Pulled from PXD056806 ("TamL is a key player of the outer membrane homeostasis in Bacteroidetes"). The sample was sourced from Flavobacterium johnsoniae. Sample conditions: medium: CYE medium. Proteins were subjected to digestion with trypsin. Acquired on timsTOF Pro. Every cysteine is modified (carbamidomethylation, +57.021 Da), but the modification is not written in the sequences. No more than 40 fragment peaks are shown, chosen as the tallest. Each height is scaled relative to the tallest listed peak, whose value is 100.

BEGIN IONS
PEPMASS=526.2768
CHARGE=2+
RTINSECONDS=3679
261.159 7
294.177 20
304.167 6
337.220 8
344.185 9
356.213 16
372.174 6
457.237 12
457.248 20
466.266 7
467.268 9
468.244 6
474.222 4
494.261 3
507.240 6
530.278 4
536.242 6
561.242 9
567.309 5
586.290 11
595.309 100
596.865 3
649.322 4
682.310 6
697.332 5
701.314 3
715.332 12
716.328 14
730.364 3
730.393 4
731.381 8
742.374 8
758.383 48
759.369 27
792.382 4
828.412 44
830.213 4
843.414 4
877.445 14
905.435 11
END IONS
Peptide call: unidentified